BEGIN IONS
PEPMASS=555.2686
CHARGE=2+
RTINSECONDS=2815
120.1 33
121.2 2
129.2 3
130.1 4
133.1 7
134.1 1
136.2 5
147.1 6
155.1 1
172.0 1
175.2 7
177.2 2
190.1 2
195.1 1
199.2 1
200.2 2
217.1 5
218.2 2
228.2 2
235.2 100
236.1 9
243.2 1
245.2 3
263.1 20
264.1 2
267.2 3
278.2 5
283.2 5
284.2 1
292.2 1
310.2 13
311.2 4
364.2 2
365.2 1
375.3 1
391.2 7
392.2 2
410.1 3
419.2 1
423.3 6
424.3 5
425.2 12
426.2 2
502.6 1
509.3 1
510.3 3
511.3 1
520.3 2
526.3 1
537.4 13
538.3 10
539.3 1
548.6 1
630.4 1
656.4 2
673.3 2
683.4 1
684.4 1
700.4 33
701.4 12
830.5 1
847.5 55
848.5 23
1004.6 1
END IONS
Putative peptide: DFFYNLYK (confidence 0.99)
Formula: C56H72N10O14
Calculated monoisotopic mass: 1108.5229 Da
Mass error: -0.3 ppm
Explained intensity: 72%
Cleavages seen: 6 of 7
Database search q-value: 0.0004
Protein: Extracellular solute-binding protein family 5 (Ccel_1768, B8I2X6)
Protein positions: 567-574
Taxon: Ruminiclostridium cellulolyticum
Residues whose order the peaks leave open: D1-F2
Matched peaks: [(235.2, "a2+"), (847.5, "y6+"), (700.4, "y5+"), (120.1, "imm(F)"), (848.5, "y6+ iso1"), (263.1, "b2+"), (537.4, "y4+"), (310.2, "y2+"), (701.4, "y5+ iso1"), (147.1, "y1+"), (423.3, "y3+"), (136.2, "imm(Y)"), (130.1, "y1-NH3+"), (129.2, "y1-H2O+"), (245.2, "b2-H2O+"), (410.1, "b3+"), (520.3, "y4-NH3+")]

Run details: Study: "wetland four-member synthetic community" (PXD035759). Recorded for this sample: organism: Ruminiclostridium cellulolyticum + Desulfovibrio vulgaris + Methanospirillum hungatei + Methanosaeta concilii; strain: H10 + Hildenborough + JF-1 + GP6; material: cells (quad-culture cell pellet); medium: modified VM medium with 10 g/L cellulose. Protease used: trypsin. Spectra were recorded on LTQ Orbitrap Elite using HCD fragmentation. MS2 resolution: low (0.5 m/z tolerance).